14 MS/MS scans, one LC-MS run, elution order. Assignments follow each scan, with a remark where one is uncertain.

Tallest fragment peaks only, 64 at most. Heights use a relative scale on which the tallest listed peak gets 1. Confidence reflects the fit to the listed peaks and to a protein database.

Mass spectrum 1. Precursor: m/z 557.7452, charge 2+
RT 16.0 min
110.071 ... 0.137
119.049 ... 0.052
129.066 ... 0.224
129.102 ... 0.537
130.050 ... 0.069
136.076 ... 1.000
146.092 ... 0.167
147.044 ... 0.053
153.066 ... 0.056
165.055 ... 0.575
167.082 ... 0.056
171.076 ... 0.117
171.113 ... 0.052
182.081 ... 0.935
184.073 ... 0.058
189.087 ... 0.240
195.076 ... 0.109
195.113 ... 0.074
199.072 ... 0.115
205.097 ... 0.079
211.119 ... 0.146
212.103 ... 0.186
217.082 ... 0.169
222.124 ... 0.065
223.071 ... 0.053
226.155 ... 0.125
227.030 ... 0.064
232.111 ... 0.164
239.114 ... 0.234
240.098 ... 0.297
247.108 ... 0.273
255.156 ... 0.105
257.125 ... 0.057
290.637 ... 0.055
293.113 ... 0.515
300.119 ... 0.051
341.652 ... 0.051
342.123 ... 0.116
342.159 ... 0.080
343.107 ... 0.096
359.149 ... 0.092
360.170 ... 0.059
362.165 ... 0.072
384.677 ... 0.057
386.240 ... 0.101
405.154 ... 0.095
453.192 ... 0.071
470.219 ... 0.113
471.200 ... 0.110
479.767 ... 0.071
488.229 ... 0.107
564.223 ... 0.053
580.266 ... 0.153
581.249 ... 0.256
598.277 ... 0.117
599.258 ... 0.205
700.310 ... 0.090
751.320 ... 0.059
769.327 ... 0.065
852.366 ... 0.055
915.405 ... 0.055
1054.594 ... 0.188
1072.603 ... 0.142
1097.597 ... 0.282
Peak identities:
182.081,y1
257.125,b2
488.229,b4
293.113,y2-H2O
239.114,b2-H2O
240.098,b2-NH3
342.123,b3-H2O
343.107,b3-NH3
470.219,b4-H2O
471.200,b4-NH3
598.277,b5-H2O
599.258,b5-NH3
700.310,b6-NH3
915.405,b8-H2O
360.170,int(QCK)
136.076,Imm-Y
First choice: QQCKQTSEY (highly likely, 90%)
Modifications: none
Elemental formula: C45H71N13O18S
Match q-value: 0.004
Protein's organism: Homo sapiens
Neutral mass: 1113.476 Da

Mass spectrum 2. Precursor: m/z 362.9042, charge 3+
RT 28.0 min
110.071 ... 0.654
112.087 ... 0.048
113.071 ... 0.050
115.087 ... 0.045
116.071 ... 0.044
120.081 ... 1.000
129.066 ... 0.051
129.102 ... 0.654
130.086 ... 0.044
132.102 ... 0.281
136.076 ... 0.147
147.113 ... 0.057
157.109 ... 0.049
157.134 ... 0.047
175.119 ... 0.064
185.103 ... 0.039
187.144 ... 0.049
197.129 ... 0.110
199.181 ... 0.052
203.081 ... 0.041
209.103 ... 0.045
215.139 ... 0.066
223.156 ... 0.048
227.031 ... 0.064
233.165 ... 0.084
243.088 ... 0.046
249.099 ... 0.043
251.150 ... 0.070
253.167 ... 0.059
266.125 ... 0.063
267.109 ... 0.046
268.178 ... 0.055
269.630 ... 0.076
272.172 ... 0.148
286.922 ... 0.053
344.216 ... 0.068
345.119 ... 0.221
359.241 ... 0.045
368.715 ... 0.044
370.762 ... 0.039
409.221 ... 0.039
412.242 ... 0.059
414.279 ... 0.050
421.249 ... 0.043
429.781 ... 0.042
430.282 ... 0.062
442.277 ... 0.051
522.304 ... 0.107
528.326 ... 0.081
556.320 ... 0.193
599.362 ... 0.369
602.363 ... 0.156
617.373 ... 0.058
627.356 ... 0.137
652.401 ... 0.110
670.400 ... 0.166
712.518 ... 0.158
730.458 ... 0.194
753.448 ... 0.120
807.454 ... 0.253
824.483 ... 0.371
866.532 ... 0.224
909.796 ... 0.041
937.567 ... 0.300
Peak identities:
132.102,y1
370.762,b6^2
414.279,b7^2
253.167,b2-NH3
112.087,Imm-R-NH3
First choice: RIKKTLSQL (less likely, 30%); alternatively RIKKTISQL (less likely, 15%)
Neutral mass: 1085.691 Da

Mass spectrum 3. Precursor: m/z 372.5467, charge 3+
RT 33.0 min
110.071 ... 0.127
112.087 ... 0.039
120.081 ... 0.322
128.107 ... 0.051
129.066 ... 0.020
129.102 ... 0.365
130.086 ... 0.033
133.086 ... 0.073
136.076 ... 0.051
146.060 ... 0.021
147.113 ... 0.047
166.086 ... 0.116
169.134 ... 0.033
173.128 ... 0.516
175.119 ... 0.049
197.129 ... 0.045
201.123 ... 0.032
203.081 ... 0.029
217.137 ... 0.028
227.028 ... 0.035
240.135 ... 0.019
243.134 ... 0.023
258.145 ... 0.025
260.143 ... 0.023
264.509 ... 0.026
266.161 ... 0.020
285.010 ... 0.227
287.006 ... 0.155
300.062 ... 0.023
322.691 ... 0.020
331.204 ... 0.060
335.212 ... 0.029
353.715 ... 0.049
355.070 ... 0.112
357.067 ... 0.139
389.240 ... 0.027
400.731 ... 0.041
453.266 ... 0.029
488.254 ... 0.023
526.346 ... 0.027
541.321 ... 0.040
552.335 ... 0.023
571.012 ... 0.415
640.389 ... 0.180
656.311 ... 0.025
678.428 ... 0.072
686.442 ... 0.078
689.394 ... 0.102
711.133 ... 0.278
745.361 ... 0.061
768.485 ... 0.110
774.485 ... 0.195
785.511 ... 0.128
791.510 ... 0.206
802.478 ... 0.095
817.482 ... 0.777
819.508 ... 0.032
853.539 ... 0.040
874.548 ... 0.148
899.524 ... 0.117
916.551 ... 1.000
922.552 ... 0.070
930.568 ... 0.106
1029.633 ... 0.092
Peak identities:
166.086,y1
353.715,b5^2
819.508,b6
240.135,b2-NH3
120.081,b2-H2O^2
552.335,b4-NH3
689.394,b5-NH3
802.478,b6-NH3
791.510,a6
110.071,Imm-H
112.087,Imm-R-NH3
First choice: KQRRHLMF (highly likely, 85%)
Modifications: none
Elemental formula: C49H82N18O10S
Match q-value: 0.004
Protein's organism: Homo sapiens
Neutral mass: 1114.618 Da

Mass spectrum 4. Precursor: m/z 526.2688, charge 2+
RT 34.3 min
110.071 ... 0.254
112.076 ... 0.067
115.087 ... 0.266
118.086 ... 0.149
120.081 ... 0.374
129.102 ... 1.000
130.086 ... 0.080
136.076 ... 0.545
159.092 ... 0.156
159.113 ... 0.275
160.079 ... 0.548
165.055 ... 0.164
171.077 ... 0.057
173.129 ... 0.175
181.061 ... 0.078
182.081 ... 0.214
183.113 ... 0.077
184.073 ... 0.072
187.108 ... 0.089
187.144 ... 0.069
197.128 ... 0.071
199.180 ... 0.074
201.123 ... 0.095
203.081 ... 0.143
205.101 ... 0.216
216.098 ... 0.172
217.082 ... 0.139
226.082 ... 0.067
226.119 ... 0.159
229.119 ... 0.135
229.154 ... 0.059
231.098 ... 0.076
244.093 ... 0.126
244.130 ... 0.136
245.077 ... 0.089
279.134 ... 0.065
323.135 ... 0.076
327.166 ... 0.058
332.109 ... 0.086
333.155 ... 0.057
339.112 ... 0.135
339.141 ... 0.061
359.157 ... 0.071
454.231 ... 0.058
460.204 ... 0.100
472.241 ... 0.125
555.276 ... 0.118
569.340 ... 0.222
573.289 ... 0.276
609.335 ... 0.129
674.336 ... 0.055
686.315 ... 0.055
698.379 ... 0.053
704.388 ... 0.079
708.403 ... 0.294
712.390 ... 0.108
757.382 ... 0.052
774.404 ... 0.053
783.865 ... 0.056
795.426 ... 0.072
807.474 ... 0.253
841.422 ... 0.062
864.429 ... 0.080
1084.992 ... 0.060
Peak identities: none made
First choice: no peptide assigned
Neutral mass: 1050.523 Da

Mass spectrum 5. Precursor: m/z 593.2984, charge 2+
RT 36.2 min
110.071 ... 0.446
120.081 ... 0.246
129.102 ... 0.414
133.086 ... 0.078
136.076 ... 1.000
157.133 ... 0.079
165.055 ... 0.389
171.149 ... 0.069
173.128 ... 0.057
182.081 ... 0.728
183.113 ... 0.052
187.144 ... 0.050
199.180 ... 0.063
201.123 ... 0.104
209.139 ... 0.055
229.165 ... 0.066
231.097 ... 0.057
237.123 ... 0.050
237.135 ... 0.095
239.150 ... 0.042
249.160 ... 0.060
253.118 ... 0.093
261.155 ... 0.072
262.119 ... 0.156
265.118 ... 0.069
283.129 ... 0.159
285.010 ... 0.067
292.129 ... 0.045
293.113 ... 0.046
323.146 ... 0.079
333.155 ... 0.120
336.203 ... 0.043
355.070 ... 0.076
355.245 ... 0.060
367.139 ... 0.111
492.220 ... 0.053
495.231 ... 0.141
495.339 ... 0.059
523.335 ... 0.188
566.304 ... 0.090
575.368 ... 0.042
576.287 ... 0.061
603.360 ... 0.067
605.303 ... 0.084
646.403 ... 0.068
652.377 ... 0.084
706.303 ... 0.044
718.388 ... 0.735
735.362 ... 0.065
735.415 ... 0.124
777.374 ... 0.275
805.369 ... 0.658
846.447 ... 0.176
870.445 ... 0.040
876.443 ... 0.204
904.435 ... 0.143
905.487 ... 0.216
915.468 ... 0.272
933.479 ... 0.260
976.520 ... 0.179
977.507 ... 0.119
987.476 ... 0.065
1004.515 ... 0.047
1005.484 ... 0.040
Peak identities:
182.081,y1
253.118,y2
603.360,b5
718.388,b6
846.447,b7
933.479,b8
1004.515,b9
915.468,b8-H2O
199.180,a2
575.368,a5
905.487,a8
976.520,a9
492.220,int(RGYD)
136.076,Imm-Y
First choice: LLRGYDQSAY (highly likely, 95%)
Modifications: none
Elemental formula: C53H80N14O17
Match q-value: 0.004
Protein's organism: Homo sapiens
Neutral mass: 1184.582 Da

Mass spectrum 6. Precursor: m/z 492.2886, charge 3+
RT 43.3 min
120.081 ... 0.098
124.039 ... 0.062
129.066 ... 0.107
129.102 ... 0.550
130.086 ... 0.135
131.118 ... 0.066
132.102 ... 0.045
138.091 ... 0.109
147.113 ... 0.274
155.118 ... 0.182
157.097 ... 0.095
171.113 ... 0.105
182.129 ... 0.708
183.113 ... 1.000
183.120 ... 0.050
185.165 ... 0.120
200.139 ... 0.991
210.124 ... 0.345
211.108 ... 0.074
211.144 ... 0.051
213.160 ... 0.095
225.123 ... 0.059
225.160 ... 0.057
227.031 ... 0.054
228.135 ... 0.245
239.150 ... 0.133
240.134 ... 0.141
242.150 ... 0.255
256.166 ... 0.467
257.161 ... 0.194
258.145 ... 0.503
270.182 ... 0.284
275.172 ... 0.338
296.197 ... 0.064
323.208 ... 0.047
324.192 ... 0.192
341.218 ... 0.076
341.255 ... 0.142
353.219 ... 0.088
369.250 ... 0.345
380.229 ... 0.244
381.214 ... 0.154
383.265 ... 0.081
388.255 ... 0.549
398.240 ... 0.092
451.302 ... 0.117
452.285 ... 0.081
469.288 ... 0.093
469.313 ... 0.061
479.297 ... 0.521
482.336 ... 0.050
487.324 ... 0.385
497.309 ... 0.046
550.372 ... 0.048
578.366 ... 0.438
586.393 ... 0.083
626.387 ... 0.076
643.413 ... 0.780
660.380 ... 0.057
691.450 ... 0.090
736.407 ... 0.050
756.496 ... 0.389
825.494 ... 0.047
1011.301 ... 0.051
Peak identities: none made
First choice: no reliable match
Neutral mass: 1473.844 Da

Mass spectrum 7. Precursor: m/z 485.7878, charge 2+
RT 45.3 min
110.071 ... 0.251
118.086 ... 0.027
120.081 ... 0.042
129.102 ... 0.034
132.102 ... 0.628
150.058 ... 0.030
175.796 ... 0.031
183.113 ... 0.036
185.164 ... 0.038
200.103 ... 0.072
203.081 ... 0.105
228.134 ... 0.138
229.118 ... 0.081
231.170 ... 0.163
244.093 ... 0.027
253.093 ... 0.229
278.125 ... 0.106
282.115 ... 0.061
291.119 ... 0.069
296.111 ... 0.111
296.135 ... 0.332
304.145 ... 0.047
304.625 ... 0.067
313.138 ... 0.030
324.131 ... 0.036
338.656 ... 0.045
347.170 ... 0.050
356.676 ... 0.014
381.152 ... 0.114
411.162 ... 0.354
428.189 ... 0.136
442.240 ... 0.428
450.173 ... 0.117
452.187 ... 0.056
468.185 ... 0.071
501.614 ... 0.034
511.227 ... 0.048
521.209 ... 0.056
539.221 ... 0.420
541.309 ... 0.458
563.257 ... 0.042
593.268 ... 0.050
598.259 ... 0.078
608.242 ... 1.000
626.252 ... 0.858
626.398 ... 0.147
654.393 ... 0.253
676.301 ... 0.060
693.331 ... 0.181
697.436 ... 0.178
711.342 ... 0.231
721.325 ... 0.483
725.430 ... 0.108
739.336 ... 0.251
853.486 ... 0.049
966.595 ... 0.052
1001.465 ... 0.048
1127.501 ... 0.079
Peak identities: none made
First choice: none found
Neutral mass: 969.561 Da

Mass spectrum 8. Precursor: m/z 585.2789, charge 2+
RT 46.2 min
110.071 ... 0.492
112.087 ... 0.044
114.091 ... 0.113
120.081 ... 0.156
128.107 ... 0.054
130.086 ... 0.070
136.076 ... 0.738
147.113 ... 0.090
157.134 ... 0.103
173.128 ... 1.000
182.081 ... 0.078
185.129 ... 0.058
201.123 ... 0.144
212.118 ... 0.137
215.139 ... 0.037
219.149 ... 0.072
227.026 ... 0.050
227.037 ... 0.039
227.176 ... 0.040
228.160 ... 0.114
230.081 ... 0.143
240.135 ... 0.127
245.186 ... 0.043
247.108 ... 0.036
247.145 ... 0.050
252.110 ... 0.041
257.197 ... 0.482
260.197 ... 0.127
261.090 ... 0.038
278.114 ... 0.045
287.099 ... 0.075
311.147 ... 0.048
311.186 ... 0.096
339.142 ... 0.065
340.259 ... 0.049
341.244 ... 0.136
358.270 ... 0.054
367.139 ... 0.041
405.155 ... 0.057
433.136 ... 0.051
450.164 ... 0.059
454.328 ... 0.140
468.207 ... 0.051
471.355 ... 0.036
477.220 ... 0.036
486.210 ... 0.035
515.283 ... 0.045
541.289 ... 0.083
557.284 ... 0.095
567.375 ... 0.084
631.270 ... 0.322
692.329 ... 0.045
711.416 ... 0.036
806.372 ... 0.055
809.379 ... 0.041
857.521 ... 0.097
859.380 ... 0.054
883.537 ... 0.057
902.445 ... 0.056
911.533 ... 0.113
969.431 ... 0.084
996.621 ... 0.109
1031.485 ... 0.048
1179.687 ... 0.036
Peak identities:
260.197,y2
692.329,y6
806.372,y7
969.431,y8
201.123,b2
114.091,y1-H2O
173.128,a2
287.099,int(NGD)
433.136,int(GDME)
450.164,int(YNGD)
136.076,Imm-Y
First choice: SIYNGDMEKI (more likely than not, 75%)
Neutral mass: 1168.543 Da

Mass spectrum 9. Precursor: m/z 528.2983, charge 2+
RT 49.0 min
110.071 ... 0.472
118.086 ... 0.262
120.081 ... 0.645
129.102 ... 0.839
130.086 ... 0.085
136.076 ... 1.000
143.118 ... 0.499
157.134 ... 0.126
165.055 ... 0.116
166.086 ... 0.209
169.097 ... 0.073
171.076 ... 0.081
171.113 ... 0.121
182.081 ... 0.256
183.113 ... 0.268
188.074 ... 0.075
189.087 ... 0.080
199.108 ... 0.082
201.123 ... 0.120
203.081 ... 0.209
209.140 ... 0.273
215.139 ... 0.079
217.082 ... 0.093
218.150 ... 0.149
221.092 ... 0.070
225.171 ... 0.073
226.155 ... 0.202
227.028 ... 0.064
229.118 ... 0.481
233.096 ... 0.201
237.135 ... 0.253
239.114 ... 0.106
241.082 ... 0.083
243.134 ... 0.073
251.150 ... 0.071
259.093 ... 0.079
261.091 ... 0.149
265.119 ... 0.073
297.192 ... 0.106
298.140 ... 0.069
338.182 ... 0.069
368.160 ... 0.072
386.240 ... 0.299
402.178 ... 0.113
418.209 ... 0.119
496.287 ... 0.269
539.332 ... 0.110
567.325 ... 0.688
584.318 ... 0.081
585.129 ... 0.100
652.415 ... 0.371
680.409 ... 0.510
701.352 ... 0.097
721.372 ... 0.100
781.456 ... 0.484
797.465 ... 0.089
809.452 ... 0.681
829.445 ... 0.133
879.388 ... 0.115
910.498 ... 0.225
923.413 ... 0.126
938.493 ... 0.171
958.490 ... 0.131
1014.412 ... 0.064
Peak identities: none made
First choice: not identified
Neutral mass: 1054.582 Da

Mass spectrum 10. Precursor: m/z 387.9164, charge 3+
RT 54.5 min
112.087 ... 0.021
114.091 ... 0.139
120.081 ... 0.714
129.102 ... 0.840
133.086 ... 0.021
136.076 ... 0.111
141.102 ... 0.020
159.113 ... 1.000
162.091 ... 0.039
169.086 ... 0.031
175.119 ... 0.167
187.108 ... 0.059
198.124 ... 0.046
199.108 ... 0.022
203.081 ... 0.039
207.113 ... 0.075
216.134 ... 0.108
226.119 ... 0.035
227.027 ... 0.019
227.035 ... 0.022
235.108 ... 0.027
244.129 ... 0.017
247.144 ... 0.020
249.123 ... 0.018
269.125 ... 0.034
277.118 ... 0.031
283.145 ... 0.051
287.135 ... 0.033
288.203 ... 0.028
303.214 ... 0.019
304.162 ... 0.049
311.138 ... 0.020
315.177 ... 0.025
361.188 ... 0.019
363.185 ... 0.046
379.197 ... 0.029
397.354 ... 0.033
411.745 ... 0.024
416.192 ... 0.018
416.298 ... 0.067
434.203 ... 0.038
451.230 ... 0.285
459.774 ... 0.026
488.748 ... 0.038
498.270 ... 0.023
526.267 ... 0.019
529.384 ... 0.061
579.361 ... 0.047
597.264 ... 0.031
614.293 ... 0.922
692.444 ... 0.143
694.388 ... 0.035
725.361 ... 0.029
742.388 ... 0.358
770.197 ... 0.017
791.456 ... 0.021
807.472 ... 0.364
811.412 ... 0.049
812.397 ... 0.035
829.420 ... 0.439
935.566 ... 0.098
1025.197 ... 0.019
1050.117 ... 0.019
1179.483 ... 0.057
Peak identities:
288.203,y2
416.298,y3
529.384,y4
692.444,y5
807.472,y6
935.566,y7
114.091,y1-H2O
459.774,y7-NH3^2
112.087,Imm-R-NH3
136.076,Imm-Y
First choice: LLKDYLKRL (more likely than not, 70%); alternatively LLKDYLRKL (less likely, 10%); alternatively LLLKDYLKR (less likely, 5%)
Neutral mass: 1160.727 Da
Likely also present: SVFSKYFER (3+, m/z 388.20): y1 175.119, b2 187.108, y2 304.162, y3 451.230, y4 614.293, y5 742.388, y6 829.420

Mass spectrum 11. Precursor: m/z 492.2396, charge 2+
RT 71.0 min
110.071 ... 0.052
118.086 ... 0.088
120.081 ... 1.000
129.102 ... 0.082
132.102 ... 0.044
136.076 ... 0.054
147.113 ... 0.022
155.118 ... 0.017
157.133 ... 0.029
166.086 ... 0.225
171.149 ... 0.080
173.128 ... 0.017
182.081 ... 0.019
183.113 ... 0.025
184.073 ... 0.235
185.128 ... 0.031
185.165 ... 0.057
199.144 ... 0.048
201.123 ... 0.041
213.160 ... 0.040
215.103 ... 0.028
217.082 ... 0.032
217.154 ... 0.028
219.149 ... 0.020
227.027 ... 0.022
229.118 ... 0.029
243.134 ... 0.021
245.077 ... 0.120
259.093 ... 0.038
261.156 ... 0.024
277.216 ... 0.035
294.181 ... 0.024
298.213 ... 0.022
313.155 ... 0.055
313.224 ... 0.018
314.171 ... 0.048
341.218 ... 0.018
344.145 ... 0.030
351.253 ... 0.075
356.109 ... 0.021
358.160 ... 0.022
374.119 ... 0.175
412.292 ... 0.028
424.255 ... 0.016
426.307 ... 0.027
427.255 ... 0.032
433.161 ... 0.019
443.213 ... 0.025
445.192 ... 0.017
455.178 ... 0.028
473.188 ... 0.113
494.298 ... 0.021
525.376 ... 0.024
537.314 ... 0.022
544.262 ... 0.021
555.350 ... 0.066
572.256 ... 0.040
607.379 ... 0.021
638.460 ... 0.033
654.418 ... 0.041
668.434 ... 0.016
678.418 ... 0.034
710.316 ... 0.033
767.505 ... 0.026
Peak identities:
166.086,y1
313.155,y2
199.144,b2
314.171,b3
443.213,b4
572.256,b5
171.149,a2
544.262,a5
344.145,int(VDE)
356.109,int(DEE-H2O)
358.160,int(EEV)
374.119,int(DEE)
473.188,int(VDEE)
120.081,Imm-F
First choice: VVDEEVFF (highly likely, 90%)
Modifications: none
Elemental formula: C47H66N8O15
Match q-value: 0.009
Protein's organism: Homo sapiens
Neutral mass: 982.465 Da

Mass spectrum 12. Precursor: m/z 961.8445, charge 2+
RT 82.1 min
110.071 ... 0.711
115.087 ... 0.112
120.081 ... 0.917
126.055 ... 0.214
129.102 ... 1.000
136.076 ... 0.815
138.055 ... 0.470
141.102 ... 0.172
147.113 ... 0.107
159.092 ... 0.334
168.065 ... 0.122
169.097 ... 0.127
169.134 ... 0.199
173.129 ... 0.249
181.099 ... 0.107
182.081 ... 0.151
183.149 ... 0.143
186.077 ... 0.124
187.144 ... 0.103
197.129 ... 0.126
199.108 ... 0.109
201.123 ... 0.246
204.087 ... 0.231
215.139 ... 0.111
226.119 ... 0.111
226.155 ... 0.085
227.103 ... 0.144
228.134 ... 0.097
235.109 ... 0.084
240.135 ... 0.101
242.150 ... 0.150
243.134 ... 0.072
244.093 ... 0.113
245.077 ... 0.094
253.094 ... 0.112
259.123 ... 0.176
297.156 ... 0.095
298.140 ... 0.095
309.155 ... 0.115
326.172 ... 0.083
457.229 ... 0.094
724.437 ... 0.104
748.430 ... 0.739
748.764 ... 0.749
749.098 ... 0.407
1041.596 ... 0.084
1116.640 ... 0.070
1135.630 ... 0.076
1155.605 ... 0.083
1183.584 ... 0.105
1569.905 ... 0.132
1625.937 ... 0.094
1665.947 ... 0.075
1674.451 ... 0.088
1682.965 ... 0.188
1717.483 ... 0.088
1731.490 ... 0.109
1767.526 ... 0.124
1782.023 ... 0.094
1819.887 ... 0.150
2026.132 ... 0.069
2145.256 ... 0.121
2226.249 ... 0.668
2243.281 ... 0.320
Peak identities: none made
First choice: unknown
Neutral mass: 1921.674 Da

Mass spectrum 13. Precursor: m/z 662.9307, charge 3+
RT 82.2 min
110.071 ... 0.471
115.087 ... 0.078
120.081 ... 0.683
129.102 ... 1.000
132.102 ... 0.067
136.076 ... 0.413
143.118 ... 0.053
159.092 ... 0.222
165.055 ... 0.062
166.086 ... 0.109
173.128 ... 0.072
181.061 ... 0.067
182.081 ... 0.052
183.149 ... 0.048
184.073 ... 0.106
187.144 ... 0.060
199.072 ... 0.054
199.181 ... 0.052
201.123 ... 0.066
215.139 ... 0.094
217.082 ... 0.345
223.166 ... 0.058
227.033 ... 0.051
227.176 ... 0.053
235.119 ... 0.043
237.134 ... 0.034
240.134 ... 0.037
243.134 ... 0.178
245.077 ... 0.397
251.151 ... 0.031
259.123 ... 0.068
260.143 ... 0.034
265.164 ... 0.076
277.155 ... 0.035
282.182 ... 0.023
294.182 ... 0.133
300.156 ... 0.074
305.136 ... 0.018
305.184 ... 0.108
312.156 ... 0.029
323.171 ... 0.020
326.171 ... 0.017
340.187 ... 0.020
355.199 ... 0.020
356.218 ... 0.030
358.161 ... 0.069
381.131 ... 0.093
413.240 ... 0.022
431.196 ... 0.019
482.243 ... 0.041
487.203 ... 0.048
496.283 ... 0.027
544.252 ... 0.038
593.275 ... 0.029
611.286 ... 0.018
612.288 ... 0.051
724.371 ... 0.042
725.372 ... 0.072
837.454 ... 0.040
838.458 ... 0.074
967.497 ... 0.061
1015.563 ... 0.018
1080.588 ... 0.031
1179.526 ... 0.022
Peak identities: none made
First choice: no peptide assigned
Neutral mass: 1985.770 Da

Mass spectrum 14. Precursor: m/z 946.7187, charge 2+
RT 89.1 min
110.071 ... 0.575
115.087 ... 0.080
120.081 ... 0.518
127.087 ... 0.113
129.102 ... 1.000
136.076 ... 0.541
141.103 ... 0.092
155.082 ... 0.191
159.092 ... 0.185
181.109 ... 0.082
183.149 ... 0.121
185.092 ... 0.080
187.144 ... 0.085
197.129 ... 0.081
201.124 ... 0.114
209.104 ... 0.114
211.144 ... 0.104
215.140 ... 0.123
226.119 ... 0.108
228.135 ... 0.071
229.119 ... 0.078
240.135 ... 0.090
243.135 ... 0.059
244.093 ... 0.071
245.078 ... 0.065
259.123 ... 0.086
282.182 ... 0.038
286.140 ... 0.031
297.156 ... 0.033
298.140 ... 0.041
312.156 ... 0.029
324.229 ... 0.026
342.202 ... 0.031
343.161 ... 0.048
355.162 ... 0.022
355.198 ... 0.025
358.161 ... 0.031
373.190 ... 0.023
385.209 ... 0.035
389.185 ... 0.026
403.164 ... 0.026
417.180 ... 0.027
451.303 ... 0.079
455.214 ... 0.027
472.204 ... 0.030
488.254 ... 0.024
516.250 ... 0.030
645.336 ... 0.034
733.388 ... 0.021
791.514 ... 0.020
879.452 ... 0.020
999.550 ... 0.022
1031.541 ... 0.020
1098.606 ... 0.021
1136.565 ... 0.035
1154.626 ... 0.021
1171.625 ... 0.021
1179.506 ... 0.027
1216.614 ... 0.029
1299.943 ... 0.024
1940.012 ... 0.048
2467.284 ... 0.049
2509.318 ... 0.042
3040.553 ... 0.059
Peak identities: none made
First choice: unassigned
Neutral mass: 1891.423 Da

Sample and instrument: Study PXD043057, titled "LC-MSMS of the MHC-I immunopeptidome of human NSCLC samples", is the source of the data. The sample was prepared from Homo sapiens. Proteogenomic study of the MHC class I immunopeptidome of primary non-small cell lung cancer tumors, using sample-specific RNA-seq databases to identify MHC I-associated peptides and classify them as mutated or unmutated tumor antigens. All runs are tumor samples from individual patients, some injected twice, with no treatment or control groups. Recorded for this sample: material: lung tumor tissue; clinical group: non-small cell lung carcinoma; extract: MHC class I immunoprecipitation (W6/32), eluted peptides. Prep note: protease digestion skipped. Spectra from orbitrap.